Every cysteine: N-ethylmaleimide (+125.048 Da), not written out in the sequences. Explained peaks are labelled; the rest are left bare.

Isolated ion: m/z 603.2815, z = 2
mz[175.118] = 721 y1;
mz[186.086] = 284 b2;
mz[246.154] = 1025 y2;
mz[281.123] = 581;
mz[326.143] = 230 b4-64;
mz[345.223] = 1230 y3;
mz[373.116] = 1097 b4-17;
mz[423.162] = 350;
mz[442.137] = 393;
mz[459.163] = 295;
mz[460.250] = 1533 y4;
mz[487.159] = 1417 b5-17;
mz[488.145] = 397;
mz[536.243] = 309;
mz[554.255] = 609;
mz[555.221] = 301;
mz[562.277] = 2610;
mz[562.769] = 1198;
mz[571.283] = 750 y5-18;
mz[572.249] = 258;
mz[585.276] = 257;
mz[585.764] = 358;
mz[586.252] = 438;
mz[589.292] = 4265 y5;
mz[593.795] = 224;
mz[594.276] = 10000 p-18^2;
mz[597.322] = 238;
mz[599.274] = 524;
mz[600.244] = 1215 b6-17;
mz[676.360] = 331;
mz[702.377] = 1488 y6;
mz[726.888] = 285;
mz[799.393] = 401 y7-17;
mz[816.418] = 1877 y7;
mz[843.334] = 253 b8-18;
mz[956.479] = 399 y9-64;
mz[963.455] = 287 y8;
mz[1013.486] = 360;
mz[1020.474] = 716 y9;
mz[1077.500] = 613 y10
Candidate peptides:
#1 QGGM[Oxidation]NIEDVAR: 0.99
Molecular formula: C47H80N16O19S
Calculated mass: 1204.5506 Da
Precursor mass error: -1.8 ppm
Share of listed intensity explained: 74%
Bond coverage: 10 of 10
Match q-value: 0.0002

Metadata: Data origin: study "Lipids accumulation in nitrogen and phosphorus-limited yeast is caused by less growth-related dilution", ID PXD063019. Species listed for the study: Yarrowia lipolytica and Rhodotorula toruloides. Recorded for this sample: strain: IFO0880; material: cells; method: label-free data-dependent acquisition, Orbitrap Fusion Lumos. The proteins underwent trypsin digestion. These are HCD spectra.